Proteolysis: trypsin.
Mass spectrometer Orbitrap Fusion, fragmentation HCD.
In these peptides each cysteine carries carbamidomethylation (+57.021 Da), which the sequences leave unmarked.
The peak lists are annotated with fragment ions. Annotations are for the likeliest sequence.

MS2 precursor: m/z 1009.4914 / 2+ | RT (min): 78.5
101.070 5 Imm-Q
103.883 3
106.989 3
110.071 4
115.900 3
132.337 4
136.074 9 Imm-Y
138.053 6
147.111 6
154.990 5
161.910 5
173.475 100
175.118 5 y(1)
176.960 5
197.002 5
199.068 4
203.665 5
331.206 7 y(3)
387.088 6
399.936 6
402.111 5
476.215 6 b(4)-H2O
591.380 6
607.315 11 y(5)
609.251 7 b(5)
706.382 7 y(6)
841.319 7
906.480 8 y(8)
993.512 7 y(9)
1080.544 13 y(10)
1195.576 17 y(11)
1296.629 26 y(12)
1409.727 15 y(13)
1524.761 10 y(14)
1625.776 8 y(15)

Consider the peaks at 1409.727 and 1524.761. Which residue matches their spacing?
A gap of 115.034 fits aspartate (D), residue mass 115.027.

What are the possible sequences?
{"YTQTDLTDSSSLVFEGVR": "99%"}

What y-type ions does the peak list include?
y1, y3, y5, y6, y8, y9, y10, y11, y12, y13, y14 and y15.

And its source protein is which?
Desmoplakin-like isoform X1 (ROHU_014574, A0A498NST9), residues 1727 to 1744 (other genes whose proteins hold it: 1).

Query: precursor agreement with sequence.
Referenced to the computed m/z of 1009.4893, the error is +2.1 ppm.